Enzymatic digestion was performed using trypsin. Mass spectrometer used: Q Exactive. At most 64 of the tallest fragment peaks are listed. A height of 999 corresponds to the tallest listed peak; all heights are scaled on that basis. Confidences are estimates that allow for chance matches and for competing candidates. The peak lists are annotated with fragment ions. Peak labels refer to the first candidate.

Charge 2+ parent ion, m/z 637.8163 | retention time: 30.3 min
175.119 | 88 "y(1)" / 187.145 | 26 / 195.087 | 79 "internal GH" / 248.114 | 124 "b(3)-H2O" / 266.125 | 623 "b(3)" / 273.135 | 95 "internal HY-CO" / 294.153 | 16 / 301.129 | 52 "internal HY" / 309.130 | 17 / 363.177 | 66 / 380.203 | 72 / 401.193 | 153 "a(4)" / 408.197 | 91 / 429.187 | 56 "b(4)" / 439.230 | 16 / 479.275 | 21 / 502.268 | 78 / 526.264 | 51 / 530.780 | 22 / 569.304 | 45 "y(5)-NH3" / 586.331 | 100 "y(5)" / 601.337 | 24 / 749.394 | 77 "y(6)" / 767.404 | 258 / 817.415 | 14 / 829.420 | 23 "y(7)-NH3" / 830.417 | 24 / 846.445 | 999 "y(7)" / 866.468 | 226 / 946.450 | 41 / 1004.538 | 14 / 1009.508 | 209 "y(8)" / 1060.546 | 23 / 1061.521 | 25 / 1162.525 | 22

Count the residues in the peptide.
Number of residues: 11.

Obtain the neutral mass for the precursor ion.
Neutral mass: 1273.618 Da; formula: (m/z − 1.00728) × 2.

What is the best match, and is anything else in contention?
AGHYPYPVSQR (99%)
Looks chimeric with: VNGHVQLSTYR, 2+, precursor 637.34. Ions: 408.197 -> b(4), 439.230 -> y(3), 526.264 -> y(4), 767.404 -> y(6), 866.468 -> y(7), 1060.546 -> y(9)